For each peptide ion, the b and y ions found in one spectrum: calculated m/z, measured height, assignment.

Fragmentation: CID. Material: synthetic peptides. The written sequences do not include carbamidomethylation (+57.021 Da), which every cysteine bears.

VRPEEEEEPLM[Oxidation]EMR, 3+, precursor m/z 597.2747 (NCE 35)
1) (175.12;24) <y1>
2) (256.18;134) <b2>
3) (306.16;61) <y2>
4) (348.16;49) <y5(2+)>
5) (353.23;24) <b3>
6) (370.68;49) <b6(2+)>
7) (396.69;999) <y6(2+)>
8) (435.20;305) <y3>
9) (461.21;134) <y7(2+)>
10) (482.27;73) <b4>
11) (499.72;840) <b8(2+)>
12) (525.73;61) <y8(2+)>
13) (548.25;146) <b9(2+)>
14) (582.24;231) <y4>
15) (590.25;49) <y9(2+)>
16) (604.79;12) <b10(2+)>
17) (611.31;73) <b5>
18) (678.31;183) <b11(2+)>
19) (695.32;85) <y5>
20) (719.30;24) <y11(2+)>
21) (740.36;122) <b6>
22) (742.83;219) <b12(2+)>
23) (767.82;171) <y12(2+)>
24) (792.37;962) <y6>
25) (808.35;171) <b13(2+)>
26) (845.87;49) <y13(2+)>
27) (869.40;183) <b7>
28) (921.42;110) <y7>
29) (998.44;524) <b8>
30) (1050.46;12) <y8>
31) (1095.50;24) <b9>

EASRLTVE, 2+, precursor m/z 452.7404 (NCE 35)
1) (148.06;655) <y1>
2) (201.09;82) <b2>
3) (247.13;606) <y2>
4) (329.68;16) <b6(2+)>
5) (348.18;115) <y3>
6) (352.70;33) <y6(2+)>
7) (379.21;164) <b7(2+)>
8) (388.22;82) <y7(2+)>
9) (444.22;999) <b4>
10) (461.26;49) <y4>
11) (557.30;49) <b5>
12) (617.36;16) <y5>
13) (658.35;147) <b6>
14) (704.39;147) <y6>
15) (757.42;279) <b7>
16) (775.43;82) <y7>

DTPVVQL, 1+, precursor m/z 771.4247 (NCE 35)
1) (260.16;40) <y2>
2) (314.13;10) <b3>
3) (359.23;120) <y3>
4) (413.20;180) <b4>
5) (512.27;759) <b5>
6) (555.35;999) <y5>
7) (640.33;440) <b6>
8) (656.40;10) <y6>

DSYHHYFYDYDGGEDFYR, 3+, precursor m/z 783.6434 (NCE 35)
1) (300.64;10) <y4(2+)>
2) (320.63;10) <b5(2+)>
3) (338.18;50) <y2>
4) (393.67;30) <y6(2+)>
5) (402.16;50) <b6(2+)>
6) (475.69;130) <b7(2+)>
7) (479.70;90) <y8(2+)>
8) (485.25;160) <y3>
9) (503.19;20) <b4>
10) (557.22;270) <b8(2+)>
11) (561.23;70) <y9(2+)>
12) (600.28;180) <y4>
13) (614.74;999) <b9(2+)>
14) (640.25;60) <b5>
15) (696.27;509) <b10(2+)>
16) (700.28;70) <y11(2+)>
17) (729.32;180) <y5>
18) (753.78;849) <b11(2+)>
19) (786.34;10) <y6>
20) (803.31;90) <b6>
21) (810.80;110) <b13(2+)>
22) (843.36;619) <y7>
23) (855.34;40) <y13(2+)>
24) (875.33;130) <b14(2+)>
25) (923.87;60) <y14(2+)>
26) (932.84;120) <b15(2+)>
27) (950.38;170) <b7>
28) (958.39;669) <y8>
29) (992.40;60) <y15(2+)>
30) (1006.37;50) <b16(2+)>
31) (1073.93;10) <y16(2+)>
32) (1087.91;50) <b17(2+)>
33) (1113.44;100) <b8>
34) (1117.45;20) <y17(2+)>
35) (1121.45;230) <y9>
36) (1228.47;150) <b9>
37) (1236.48;150) <y10>
38) (1391.53;40) <b10>
39) (1399.54;50) <y11>